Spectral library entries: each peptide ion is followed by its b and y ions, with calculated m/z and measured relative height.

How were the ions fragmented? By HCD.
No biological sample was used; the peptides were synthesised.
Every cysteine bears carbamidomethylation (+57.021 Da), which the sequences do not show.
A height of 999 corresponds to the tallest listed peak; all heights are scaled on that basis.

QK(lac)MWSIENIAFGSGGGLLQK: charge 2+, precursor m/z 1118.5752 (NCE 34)
147.113 : 126 (y1)
275.171 : 216 (y2)
329.182 : 999 (b2)
388.255 : 316 (y3)
460.222 : 451 (b3)
501.340 : 107 (y4)
558.361 : 146 (y5)
615.382 : 156 (y6)
672.404 : 346 (y7)
733.334 : 48 (b5)
759.436 : 196 (y8)
811.388 : 75 (b14++)
816.457 : 602 (y9)
963.526 : 539 (y10)
975.460 : 34 (b7)
1034.563 : 544 (y11)
1147.647 : 94 (y12)
1261.690 : 130 (y13)
1390.733 : 180 (y14)
1503.817 : 85 (y15)
1590.849 : 120 (y16)
1776.928 : 50 (y17)

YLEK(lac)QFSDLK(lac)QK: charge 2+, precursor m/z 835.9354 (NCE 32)
147.113 : 999 (y1)
275.171 : 244 (y2)
277.155 : 751 (b2)
406.197 : 684 (b3)
441.224 : 278 (b6++)
475.287 : 499 (y3)
533.282 : 377 (y8++)
588.372 : 432 (y4)
606.313 : 252 (b4)
703.398 : 330 (y5)
734.372 : 18 (b5)
754.404 : 35 (y11++)
790.430 : 295 (y6)
881.440 : 80 (b6)
937.499 : 630 (y7)
1065.557 : 125 (y8)
1265.674 : 127 (y9)

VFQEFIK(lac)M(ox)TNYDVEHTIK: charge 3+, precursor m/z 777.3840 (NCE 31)
147.113 : 999 (y1)
247.144 : 324 (b2)
260.197 : 299 (y2)
361.245 : 107 (y3)
375.203 : 154 (b3)
498.303 : 196 (y4)
504.245 : 86 (b4)
610.301 : 96 (y10++)
627.346 : 211 (y5)
663.824 : 57 (b10++)
726.414 : 52 (y6)
764.398 : 92 (b6)
783.877 : 129 (y12++)
840.419 : 469 (y13++)
841.441 : 321 (y7)
913.953 : 178 (y14++)
964.514 : 37 (b7)
1004.505 : 259 (y8)
1035.978 : 92 (b16++)
1118.548 : 305 (y9)
1219.595 : 476 (y10)
1366.631 : 220 (y11)
1566.747 : 212 (y12)
1826.899 : 118 (y14)

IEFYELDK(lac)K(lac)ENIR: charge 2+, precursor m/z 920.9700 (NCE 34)
175.119 : 261 (y1)
243.134 : 167 (b2)
288.203 : 999 (y2)
390.202 : 41 (b3)
402.246 : 22 (y3)
531.289 : 33 (y4)
731.405 : 22 (y5)
931.521 : 77 (y6)
1046.548 : 76 (y7)
1159.632 : 86 (y8)
1288.674 : 65 (y9)
1439.694 : 19 (b10)
1451.738 : 30 (y10)
1598.806 : 23 (y11)

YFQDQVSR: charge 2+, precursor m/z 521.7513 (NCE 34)
175.119 : 178 (y1)
262.151 : 150 (y2)
311.139 : 78 (b2)
361.219 : 86 (y3)
366.685 : 10 (y6++)
439.198 : 18 (b3)
440.220 : 17 (y7++)
489.278 : 316 (y4)
554.225 : 6 (b4)
604.305 : 495 (y5)
732.363 : 999 (y6)
879.432 : 323 (y7)

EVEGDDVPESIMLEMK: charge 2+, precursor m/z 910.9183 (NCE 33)
147.113 : 43 (y1)
229.118 : 176 (b2)
278.153 : 111 (y2)
358.161 : 34 (b3)
407.196 : 77 (y3)
520.280 : 138 (y4)
530.209 : 25 (b5)
539.270 : 42 (y9++)
645.236 : 96 (b6)
651.320 : 185 (y5)
744.305 : 22 (b7)
764.404 : 46 (y6)
851.437 : 116 (y7)
980.479 : 45 (y8)
1077.532 : 999 (y9)
1176.600 : 80 (y10)
1291.627 : 67 (y11)
1406.654 : 26 (y12)
1463.676 : 75 (y13)
1592.718 : 38 (y14)

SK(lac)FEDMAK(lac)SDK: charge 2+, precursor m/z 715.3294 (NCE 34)
147.113 : 123 (y1)
262.140 : 56 (y2)
288.155 : 663 (b2)
349.172 : 235 (y3)
376.186 : 35 (y6++)
435.224 : 204 (b3)
549.288 : 241 (y4)
564.266 : 22 (b4)
620.325 : 178 (y5)
751.365 : 245 (y6)
866.392 : 294 (y7)
881.371 : 40 (b7)
995.435 : 351 (y8)
1142.503 : 999 (y9)

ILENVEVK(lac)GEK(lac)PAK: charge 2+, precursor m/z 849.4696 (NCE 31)
147.113 : 251 (y1)
218.150 : 94 (y2)
227.175 : 910 (b2)
315.203 : 999 (y3)
356.218 : 198 (b3)
451.253 : 47 (y7++)
470.261 : 228 (b4)
499.282 : 2 (b8++)
500.787 : 31 (y8++)
515.319 : 384 (y4)
569.329 : 230 (b5)
644.361 : 81 (y5)
698.372 : 69 (b6)
701.383 : 848 (y6)
776.417 : 4 (b13++)
792.928 : 11 (y13++)
901.499 : 723 (y7)
997.556 : 5 (b8)
1000.567 : 508 (y8)
1054.578 : 9 (b9)
1129.610 : 981 (y9)
1183.620 : 18 (b10)
1228.678 : 312 (y10)
1342.721 : 251 (y11)
1471.764 : 174 (y12)
1584.848 : 22 (y13)

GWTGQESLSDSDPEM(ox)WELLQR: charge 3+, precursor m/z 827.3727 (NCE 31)
175.119 : 577 (y1)
244.108 : 352 (b2)
303.178 : 517 (y2)
345.156 : 217 (b3)
402.177 : 16 (b4)
416.262 : 605 (y3)
496.255 : 100 (y7++)
529.346 : 999 (y4)
530.236 : 112 (b5)
609.303 : 814 (y9++)
658.388 : 639 (y5)
659.278 : 162 (b6)
710.332 : 38 (y11++)
746.310 : 104 (b7)
844.468 : 599 (y6)
859.394 : 184 (b8)
911.420 : 30 (y15++)
946.427 : 47 (b9)
991.503 : 266 (y7)
1120.546 : 121 (y8)
1148.485 : 12 (b11)
1217.598 : 96 (y9)
1263.512 : 97 (b12)
1332.625 : 138 (y10)
1489.608 : 23 (b14)
1534.684 : 20 (y12)
1621.716 : 28 (y13)

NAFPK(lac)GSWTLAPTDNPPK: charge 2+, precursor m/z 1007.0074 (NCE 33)
147.113 : 59 (y1)
186.087 : 415 (b2)
244.166 : 227 (y2)
333.156 : 613 (b3)
341.218 : 955 (y3)
430.208 : 23 (b4)
455.261 : 367 (y4)
570.288 : 44 (y5)
671.336 : 29 (y6)
768.389 : 999 (y7)
839.426 : 523 (y8)
840.933 : 406 (y15++)
914.467 : 170 (y16++)
952.510 : 238 (y9)
1053.557 : 293 (y10)
1061.505 : 20 (b9)
1239.637 : 181 (y11)
1326.669 : 119 (y12)
1383.690 : 388 (y13)
1583.806 : 65 (y14)
1680.859 : 309 (y15)

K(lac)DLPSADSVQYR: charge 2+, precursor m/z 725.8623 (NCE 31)
175.119 : 107 (y1)
316.150 : 655 (b2)
338.182 : 56 (y2)
400.195 : 2 (b7++)
429.234 : 437 (b3)
463.222 : 9 (y8++)
466.241 : 109 (y3)
493.245 : 1 (b9++)
511.749 : 193 (y9++)
565.309 : 55 (y4)
568.291 : 91 (y10++)
613.319 : 5 (b5)
652.341 : 169 (y5)
684.356 : 3 (b6)
767.368 : 91 (y6)
799.383 : 2 (b7)
838.405 : 82 (y7)
886.415 : 3 (b8)
925.437 : 146 (y8)
1022.490 : 999 (y9)
1113.542 : 10 (b10)
1135.574 : 105 (y10)
1250.601 : 49 (y11)

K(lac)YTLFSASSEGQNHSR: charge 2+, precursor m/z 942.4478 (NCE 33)
175.119 : 99 (y1)
262.151 : 86 (y2)
364.187 : 414 (b2)
399.210 : 65 (y3)
465.234 : 798 (b3)
513.253 : 95 (y4)
578.318 : 58 (b4)
653.792 : 24 (y12++)
698.333 : 250 (y6)
710.334 : 38 (y13++)
760.858 : 27 (y14++)
827.375 : 98 (y7)
914.407 : 197 (y8)
1001.440 : 514 (y9)
1072.477 : 434 (y10)
1159.509 : 999 (y11)
1306.577 : 845 (y12)
1419.661 : 310 (y13)
1520.709 : 395 (y14)
1683.772 : 35 (y15)